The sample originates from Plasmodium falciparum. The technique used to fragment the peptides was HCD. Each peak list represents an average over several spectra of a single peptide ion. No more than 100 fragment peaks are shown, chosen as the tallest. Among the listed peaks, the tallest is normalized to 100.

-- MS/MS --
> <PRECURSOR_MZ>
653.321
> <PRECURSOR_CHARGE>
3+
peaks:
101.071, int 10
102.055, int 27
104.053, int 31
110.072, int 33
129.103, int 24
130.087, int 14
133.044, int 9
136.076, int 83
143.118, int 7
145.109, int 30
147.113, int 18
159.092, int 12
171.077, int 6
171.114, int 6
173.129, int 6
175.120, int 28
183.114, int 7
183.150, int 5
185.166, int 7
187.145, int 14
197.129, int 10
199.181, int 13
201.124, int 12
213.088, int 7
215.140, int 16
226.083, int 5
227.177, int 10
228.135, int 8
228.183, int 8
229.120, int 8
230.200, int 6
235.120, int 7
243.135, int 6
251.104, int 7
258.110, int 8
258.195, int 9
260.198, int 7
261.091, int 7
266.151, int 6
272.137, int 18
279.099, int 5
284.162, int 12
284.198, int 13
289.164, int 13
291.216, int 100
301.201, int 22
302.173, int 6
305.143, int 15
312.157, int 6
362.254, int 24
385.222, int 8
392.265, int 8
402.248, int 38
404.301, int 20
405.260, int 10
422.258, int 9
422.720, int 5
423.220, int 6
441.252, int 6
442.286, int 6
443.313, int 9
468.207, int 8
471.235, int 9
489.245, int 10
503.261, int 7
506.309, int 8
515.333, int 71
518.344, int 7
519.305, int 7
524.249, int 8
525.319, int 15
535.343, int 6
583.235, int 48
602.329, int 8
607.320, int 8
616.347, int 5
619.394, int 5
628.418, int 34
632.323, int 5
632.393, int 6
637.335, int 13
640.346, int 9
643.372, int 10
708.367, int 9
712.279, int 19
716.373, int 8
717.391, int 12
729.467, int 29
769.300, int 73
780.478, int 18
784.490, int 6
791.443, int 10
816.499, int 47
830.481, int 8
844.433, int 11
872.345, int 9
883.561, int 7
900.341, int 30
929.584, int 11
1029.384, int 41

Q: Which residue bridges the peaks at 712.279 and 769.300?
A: That is a gap of 57.021, so it matches glycine (G) (residue mass 57.021).

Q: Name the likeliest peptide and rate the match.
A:
1. [+144.1021]-C[+57.0215]YDEGMELSTIIINR [near certain]

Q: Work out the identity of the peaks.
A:
m/z 102.06: immonium E
m/z 104.05: immonium M
m/z 133.04: immonium C(cam)
m/z 136.08: immonium Y
m/z 145.11: intact tag
m/z 173.13: internal LS-CO
m/z 175.12: y1
m/z 183.11: internal LS-H2O
m/z 187.15: internal TI-CO
m/z 197.13: internal TI-H2O
m/z 199.18: internal II-CO
m/z 201.12: internal LS
m/z 215.14: internal TI
m/z 227.18: internal II
m/z 228.14: internal IN
m/z 243.14: internal EL
m/z 251.10: internal YD-CO
m/z 261.09: internal ME
m/z 272.14: y2-NH3
m/z 279.10: internal YD
m/z 284.16: internal LST-H2O
m/z 289.16: y2
m/z 302.17: internal LST
m/z 305.14: b1
m/z 385.22: y3-NH3
m/z 402.25: y3
m/z 468.21: b2
m/z 515.33: y4
m/z 583.24: b3
m/z 628.42: y5
m/z 712.28: b4
m/z 729.47: y6
m/z 769.30: b5
m/z 816.50: y7
m/z 872.35: a6
m/z 900.34: b6
m/z 929.58: y8
m/z 1029.38: b7

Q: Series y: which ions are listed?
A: y1, y2, y3, y4, y5, y6, y7 and y8.

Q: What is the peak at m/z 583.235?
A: The m/z 583.235 peak is b3, meaning the first 3 residues (CYD), charge 1+.

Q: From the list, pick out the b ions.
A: b1, b2, b3, b4, b5, b6 and b7.